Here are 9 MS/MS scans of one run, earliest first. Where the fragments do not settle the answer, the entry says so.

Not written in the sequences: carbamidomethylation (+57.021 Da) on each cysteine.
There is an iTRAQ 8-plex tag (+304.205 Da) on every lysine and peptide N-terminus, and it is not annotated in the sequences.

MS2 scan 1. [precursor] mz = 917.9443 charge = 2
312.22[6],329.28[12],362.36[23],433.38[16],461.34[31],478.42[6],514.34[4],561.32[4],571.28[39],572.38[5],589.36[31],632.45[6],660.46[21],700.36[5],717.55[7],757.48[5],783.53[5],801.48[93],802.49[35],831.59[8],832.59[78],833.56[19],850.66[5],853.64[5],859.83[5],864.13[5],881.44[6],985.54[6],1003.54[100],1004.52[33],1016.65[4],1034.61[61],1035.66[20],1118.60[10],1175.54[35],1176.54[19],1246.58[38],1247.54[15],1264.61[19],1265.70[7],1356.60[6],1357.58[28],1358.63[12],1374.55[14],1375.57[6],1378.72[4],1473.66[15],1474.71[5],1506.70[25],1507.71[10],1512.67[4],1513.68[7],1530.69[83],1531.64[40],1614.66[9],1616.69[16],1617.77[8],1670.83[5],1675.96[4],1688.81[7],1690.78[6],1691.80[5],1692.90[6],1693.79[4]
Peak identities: y3-NH3 = 312.22 | y3 = 329.28 | b1 = 362.36 | a2 = 433.38 | b2 = 461.34 | y5 = 514.34 | a3 = 561.32 | y6 = 571.28 | b3 = 589.36 | a4 = 632.45 | b4 = 660.46 | b5 = 717.55 | y8-H2O = 783.53 | y8 = 801.48 | y8 isotope = 802.49 | b6 = 832.59 | b6 isotope = 833.56 | y10-H2O = 985.54 | y10 = 1003.54 | y10 isotope = 1004.52 | b8-H2O = 1016.65 | b8 = 1034.61 | b8 isotope = 1035.66 | y11 or b9-NH3 = 1118.60 | y12 = 1175.54 | y12 isotope = 1176.54 | y13 = 1246.58 | y13 isotope = 1247.54 | b10 = 1264.61 | b10 isotope = 1265.70 | y14-H2O = 1356.60 | y14-NH3 = 1357.58 | y14-NH3 isotope = 1358.63 | y14 = 1374.55 | y14 isotope = 1375.57 | b12 = 1378.72 | y15 = 1473.66 | y15 isotope = 1474.71 | b13 = 1506.70 | b13 isotope = 1507.71
First choice: GVQAGN[Deamidated]SDTEGGQPGR - high, 99%
Calculated mass: 1833.8760 Da
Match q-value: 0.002
Neutral mass: 1833.874 Da
Order not shown by the fragments: S7-D8, T9-E10, P14-R16

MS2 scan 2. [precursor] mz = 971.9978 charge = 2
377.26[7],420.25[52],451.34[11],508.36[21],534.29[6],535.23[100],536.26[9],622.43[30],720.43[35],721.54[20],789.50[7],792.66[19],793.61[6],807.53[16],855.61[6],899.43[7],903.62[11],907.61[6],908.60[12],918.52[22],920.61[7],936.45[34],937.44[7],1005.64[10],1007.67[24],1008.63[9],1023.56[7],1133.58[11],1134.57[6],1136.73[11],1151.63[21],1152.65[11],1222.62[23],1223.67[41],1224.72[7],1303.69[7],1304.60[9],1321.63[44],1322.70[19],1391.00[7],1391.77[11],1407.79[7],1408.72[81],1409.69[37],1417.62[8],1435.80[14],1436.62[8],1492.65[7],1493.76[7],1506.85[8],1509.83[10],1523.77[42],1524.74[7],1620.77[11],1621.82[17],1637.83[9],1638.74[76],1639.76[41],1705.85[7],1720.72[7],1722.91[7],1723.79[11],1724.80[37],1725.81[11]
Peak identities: b1 = 420.25 | y1 = 451.34 | y2 = 508.36 | b2 = 535.23 | b2 isotope = 536.26 | y3 = 622.43 | b4 = 720.43 | y4 = 721.54 | b5-H2O = 789.50 | y5 = 792.66 | y5 isotope = 793.61 | b5 = 807.53 | y6-NH3 = 903.62 | b6-H2O = 918.52 | y6 = 920.61 | b6 = 936.45 | b6 isotope = 937.44 | y7 = 1007.67 | y7 isotope = 1008.63 | b7 = 1023.56 | b8-H2O = 1133.58 | y8 = 1136.73 | b8 = 1151.63 | b8 isotope = 1152.65 | b9 = 1222.62 | y9 = 1223.67 | y9 isotope = 1224.72 | b10-H2O = 1303.69 | b10-NH3 = 1304.60 | b10 = 1321.63 | b10 isotope = 1322.70 | y11-NH3 = 1391.77 | a11 = 1407.79 | y11 = 1408.72 | y11 isotope = 1409.69 | b11-H2O = 1417.62 | b11 = 1435.80 | b11 isotope = 1436.62 | b12 = 1492.65 | b12 isotope = 1493.76 | y12-NH3 = 1506.85 | y12 = 1523.77 | y12 isotope = 1524.74
First choice: DDGQSESQAVNGK - high, 99%
Calculated mass: 1941.9853 Da
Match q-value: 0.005
Neutral mass: 1941.981 Da
Order not shown by the fragments: G3-Q4

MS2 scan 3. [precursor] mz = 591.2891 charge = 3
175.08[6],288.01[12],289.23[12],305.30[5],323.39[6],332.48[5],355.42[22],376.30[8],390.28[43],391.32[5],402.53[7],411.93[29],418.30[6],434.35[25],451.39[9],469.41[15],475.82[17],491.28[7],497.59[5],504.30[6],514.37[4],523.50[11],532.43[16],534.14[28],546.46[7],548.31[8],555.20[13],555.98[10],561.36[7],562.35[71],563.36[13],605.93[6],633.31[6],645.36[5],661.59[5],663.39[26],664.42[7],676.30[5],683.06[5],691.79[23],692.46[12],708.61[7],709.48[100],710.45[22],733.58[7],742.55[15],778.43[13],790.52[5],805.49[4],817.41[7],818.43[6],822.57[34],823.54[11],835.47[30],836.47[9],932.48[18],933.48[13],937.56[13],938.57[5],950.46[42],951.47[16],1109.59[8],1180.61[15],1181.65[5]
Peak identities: y1 = 175.08 | y2 = 289.23 | b3^2 = 355.42 | y3 = 390.28 | y3 isotope = 391.32 | b4^2 = 411.93 | y7^2 = 418.30 | b1 = 434.35 | b5^2 = 469.41 | y8^2 = 475.82 | y9-H2O^2 = 523.50 | y9^2 = 532.43 | b7-H2O^2 = 546.46 | b7^2 = 555.20 | b2 = 562.35 | b2 isotope = 563.36 | y10^2 = 605.93 | y5-H2O = 645.36 | y5 = 663.39 | y5 isotope = 664.42 | b9-H2O^2 = 683.06 | b9^2 = 691.79 | b3 = 709.48 | b3 isotope = 710.45 | b10-H2O^2 = 733.58 | b10^2 = 742.55 | y6 = 778.43 | b11-H2O^2 = 790.52 | b4-NH3 = 805.49 | y7-H2O = 817.41 | b4 = 822.57 | b4 isotope = 823.54 | y7 = 835.47 | y7 isotope = 836.47 | y8-H2O = 932.48 | y8-H2O isotope = 933.48 | b5 = 937.56 | b5 isotope = 938.57 | y8 = 950.46 | y8 isotope = 951.47 | b7 = 1109.59 | b8 = 1180.61 | b8 isotope = 1181.65
First choice: EQFLDGDAW[Oxidation]TNR - fairly high, 90%
Calculated mass: 1770.8480 Da
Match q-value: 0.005
Neutral mass: 1770.845 Da
Order not shown by the fragments: none

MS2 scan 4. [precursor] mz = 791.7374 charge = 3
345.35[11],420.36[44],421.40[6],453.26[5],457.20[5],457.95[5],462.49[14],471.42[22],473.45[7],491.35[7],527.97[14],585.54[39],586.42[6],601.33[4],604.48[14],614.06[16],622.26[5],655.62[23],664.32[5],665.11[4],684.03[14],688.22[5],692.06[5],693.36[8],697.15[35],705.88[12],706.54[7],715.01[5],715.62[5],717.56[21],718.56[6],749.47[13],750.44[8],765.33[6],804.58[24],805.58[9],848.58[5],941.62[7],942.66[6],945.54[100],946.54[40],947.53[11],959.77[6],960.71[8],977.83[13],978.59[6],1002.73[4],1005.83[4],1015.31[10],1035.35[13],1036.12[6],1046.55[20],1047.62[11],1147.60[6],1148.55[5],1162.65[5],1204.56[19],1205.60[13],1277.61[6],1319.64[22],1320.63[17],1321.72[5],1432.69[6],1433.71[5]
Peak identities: y3 = 345.35 | b1 = 420.36 | b1 isotope = 421.40 | b6^2 = 471.42 | b2 = 491.35 | b7^2 = 527.97 | b8^2 = 585.54 | b3 = 604.48 | b9^2 = 614.06 | b10-H2O^2 = 655.62 | b11^2 = 715.01 | b4 = 717.56 | b4 isotope = 718.56 | y6 = 749.47 | y6 isotope = 750.44 | b5 = 804.58 | b5 isotope = 805.58 | y7 = 848.58 | b6 = 941.62 | y8 = 945.54 | y8 isotope = 946.54 | y18^2 = 977.83 | b16^2 = 1015.31 | y9 = 1046.55 | y9 isotope = 1047.62 | y10 = 1147.60 | y10 isotope = 1148.55 | y11 = 1204.56 | y11 isotope = 1205.60 | y12 = 1319.64 | y12 isotope = 1320.63 | y13 = 1432.69 | y13 isotope = 1433.71
First choice: N[Deamidated]ALISHLDGTTPVCEDIGR - high, 98%
Calculated mass: 2372.1949 Da
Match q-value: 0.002
Neutral mass: 2372.190 Da
Order not shown by the fragments: C14-D16, I17-R19

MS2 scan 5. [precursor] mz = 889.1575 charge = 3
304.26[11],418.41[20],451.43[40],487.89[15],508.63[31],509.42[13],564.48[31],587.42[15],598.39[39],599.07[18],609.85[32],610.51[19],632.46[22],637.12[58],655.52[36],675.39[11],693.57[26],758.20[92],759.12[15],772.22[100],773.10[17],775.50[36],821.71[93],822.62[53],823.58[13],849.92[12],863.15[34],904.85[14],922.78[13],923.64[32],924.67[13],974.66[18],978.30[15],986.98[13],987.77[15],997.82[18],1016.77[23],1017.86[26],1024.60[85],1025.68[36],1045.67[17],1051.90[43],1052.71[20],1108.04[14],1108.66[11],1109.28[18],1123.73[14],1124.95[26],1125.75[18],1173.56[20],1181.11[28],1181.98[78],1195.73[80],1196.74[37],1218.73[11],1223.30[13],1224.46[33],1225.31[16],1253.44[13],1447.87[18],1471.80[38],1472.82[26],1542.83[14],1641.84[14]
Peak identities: b1 = 418.41 | y1 = 451.43 | y2 = 564.48 | b8^2 = 609.85 | b3 = 632.46 | y3 = 693.57 | b12^2 = 772.22 | b13^2 = 821.71 | y4 = 822.62 | y4 isotope = 823.58 | b14-H2O^2 = 863.15 | b15^2 = 922.78 | y5 = 923.64 | y5 isotope = 924.67 | b16-H2O^2 = 978.30 | b16^2 = 986.98 | b6 = 1016.77 | y16^2 = 1017.86 | y6 = 1024.60 | y6 isotope = 1025.68 | b17^2 = 1051.90 | b18^2 = 1108.04 | y7 = 1123.73 | y18^2 = 1124.95 | b8 = 1218.73 | y11 = 1447.87 | b12 = 1542.83 | b13 = 1641.84
First choice: IVDRIDSDGD[Dehydrated]GLVTTEELK - medium, 80%
Neutral mass: 2664.451 Da

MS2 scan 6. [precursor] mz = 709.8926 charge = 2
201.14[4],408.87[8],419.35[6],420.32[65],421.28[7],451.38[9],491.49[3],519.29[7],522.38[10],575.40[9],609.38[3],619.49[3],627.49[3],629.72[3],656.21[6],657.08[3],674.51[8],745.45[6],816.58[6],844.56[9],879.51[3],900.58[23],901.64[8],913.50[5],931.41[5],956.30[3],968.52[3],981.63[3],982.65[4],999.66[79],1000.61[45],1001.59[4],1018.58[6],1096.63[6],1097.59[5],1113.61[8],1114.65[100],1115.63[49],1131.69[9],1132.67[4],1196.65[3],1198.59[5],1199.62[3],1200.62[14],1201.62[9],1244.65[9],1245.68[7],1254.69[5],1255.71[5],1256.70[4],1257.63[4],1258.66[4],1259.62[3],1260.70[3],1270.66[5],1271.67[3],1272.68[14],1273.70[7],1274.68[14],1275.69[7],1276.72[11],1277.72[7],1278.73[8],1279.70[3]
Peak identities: b1 = 420.32 | b1 isotope = 421.28 | b2 = 519.29 | y5 = 575.40 | y6 = 674.51 | b4 = 745.45 | b5 = 844.56 | y8 = 900.58 | y8 isotope = 901.64 | b6-H2O = 913.50 | b6 = 931.41 | y9-H2O = 981.63 | y9-NH3 = 982.65 | y9 = 999.66 | y9 isotope = 1000.61 | b7 = 1018.58 | b8-H2O = 1113.61 | b8 = 1131.69 | b8 isotope = 1132.67 | b9 = 1244.65 | b9 isotope = 1245.68
First choice: DVD[Dehydrated]EVSSLLR - medium, 65%; alternatively DVDE[Dehydrated]VSSLLR - very low, 25%
Localization is not certain.
Neutral mass: 1417.771 Da

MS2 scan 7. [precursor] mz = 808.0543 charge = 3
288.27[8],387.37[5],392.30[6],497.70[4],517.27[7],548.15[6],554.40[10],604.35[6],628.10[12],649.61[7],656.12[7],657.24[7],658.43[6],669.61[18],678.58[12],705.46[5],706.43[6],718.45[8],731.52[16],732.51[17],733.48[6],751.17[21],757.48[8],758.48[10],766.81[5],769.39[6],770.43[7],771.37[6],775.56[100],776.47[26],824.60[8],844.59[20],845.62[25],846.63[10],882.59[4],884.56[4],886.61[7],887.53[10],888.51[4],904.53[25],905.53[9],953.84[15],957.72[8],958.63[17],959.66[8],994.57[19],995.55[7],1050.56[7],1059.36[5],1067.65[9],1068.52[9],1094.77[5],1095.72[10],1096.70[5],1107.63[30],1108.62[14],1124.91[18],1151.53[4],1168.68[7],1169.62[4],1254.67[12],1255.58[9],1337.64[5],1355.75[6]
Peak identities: y2 = 288.27 | b1 = 392.30 | y4 = 517.27 | b7^2 = 554.40 | y5 = 604.35 | b8^2 = 628.10 | b9-H2O^2 = 669.61 | b9^2 = 678.58 | b4 = 705.46 | y6 = 718.45 | y7-H2O = 757.48 | y7-NH3 = 758.48 | y7 = 775.56 | y7 isotope = 776.47 | b11^2 = 824.60 | y8-NH3 = 887.53 | y8-NH3 isotope = 888.51 | y8 = 904.53 | b14^2 = 953.84 | y16-H2O^2 = 958.63 | b6 = 994.57 | b6 isotope = 995.55 | y9-NH3 = 1050.56 | y9 = 1067.65 | b7 = 1107.63 | b7 isotope = 1108.62 | b17^2 = 1124.91 | y10-NH3 = 1151.53 | y10 = 1168.68 | y10 isotope = 1169.62 | b8 = 1254.67 | b8 isotope = 1255.58 | b9 = 1355.75
First choice: SPTDW[Dioxidation]ALFTYEGNSNDIR - fairly high, 85%
Calculated mass: 2421.1391 Da
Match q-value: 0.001
Neutral mass: 2421.141 Da
Order not shown by the fragments: P2-D4, W5-A6, N15-D16

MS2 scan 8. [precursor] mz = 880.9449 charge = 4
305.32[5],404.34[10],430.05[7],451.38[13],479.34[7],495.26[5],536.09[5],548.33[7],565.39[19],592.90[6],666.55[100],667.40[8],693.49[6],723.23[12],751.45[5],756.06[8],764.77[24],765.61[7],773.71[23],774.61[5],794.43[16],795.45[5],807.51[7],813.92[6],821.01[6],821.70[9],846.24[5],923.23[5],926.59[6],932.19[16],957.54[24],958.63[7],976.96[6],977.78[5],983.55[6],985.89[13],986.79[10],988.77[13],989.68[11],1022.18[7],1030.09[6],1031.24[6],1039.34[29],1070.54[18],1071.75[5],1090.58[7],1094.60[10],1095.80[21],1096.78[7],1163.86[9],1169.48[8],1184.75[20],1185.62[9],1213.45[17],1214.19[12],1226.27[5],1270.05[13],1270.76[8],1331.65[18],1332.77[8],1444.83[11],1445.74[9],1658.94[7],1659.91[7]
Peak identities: b1 = 404.34 | y1 = 451.38 | b5^2 = 479.34 | y2-NH3 = 548.33 | y2 = 565.39 | b7^2 = 592.90 | b3 or b8^2 = 666.55 | y3 = 693.49 | b9^2 = 723.23 | b10^2 = 773.71 | b4 = 794.43 | b4 isotope = 795.45 | y4 = 807.51 | b11-H2O^2 = 821.01 | y12^2 = 932.19 | b5 = 957.54 | b5 isotope = 958.63 | y13^2 = 988.77 | y14-H2O^2 = 1030.09 | y14^2 = 1039.34 | b6 = 1070.54 | y15^2 = 1095.80 | b7 = 1184.75 | b7 isotope = 1185.62 | y17^2 = 1226.27 | b8 = 1331.65 | b8 isotope = 1332.77 | b9 = 1444.83 | b9 isotope = 1445.74 | b11 = 1658.94 | b11 isotope = 1659.91
First choice: VFDQYLNFITLEEDM[Dioxidation]FVLCNQNK - medium, 80%
Neutral mass: 3519.750 Da

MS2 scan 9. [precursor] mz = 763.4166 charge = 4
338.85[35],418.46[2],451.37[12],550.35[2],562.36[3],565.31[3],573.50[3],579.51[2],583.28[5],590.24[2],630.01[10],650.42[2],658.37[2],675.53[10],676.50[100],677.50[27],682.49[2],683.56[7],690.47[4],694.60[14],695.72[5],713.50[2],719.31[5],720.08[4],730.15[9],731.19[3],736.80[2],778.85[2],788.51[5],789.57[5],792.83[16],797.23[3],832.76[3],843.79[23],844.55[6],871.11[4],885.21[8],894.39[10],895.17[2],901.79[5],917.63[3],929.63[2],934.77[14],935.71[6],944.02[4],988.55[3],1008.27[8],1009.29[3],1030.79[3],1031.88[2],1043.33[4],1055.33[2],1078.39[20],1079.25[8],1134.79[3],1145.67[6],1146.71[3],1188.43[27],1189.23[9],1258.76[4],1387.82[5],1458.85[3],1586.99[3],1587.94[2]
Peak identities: no assignments
First choice: unassigned
Neutral mass: 3049.637 Da

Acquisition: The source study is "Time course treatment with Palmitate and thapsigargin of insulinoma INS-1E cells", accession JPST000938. organism=Rattus rattus. The sample: material: INS-1E insulinoma cells; strain: INS-1E. The peptides result from digestion with trypsin. For these measurements the instrument was LTQ Orbitrap Velos and fragmentation was done by CID. Low-resolution MS/MS; allow 0.5 m/z on fragment masses.